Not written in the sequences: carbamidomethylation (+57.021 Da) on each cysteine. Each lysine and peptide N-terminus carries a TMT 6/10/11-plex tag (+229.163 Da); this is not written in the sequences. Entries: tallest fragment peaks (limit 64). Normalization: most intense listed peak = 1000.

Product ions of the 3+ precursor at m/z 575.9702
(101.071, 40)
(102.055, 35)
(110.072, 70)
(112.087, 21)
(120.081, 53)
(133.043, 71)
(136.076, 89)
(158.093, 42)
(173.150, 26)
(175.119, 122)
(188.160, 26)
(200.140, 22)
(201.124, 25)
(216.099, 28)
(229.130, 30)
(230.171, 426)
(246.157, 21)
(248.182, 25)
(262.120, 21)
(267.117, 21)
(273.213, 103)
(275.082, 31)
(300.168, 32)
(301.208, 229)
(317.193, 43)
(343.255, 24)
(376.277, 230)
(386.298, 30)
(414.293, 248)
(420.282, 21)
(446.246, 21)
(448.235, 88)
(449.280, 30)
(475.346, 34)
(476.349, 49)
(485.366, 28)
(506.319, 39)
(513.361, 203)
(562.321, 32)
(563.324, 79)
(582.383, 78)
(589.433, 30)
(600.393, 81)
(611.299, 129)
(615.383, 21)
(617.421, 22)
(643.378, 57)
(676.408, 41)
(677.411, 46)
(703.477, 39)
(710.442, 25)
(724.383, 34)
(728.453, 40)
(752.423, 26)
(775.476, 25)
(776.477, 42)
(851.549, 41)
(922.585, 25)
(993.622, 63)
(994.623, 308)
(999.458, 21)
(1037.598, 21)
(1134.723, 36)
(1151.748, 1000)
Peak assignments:
  175.119 y1 +R
  246.157 y2 +A
  317.193 y3 +A
  448.235 y4 +M
  611.299 y5 +Y
  724.383 y6 +L
  301.208 b1 +A
  414.293 b2 +L
  513.361 b3 +V
  600.393 b4 +S
  728.453 b5 +Q
  158.093 y1-NH3
  229.130 y2-NH3
  300.168 y3-NH3
  582.383 b4-H2O
  710.442 b5-H2O
  273.213 a1
  386.298 a2
  485.366 a3
  101.071 Imm-Q
  112.087 Imm-R-NH3
  133.043 Imm-C(cam)
  136.076 Imm-Y
  230.171 intact tag
Possible sequences:
* ALVSQCNLYMAAR 99%
Elemental formula: C71[13C]4H125N20[15N]O21S2
Backbone bonds with an ion: 11 of 12
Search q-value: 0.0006
Order taken from the database: C6-N7

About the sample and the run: The sample comes from Homo sapiens. Sample details: strain: iPSC line with NKX2-1 GFP and SFTPC tdTomato reporters; material: iPSC-derived alveolar epithelial type 2 cells; genotype: doxycycline-inducible KRAS G12D in AAVS1; extract: whole proteome; tmt mix: doxycycline vs vehicle. The peptides come from proteins digested with trypsin. Instrument for these spectra: Q Exactive HF-X. Fragment peaks have been charge-reduced to 1+ wherever their charge could be determined.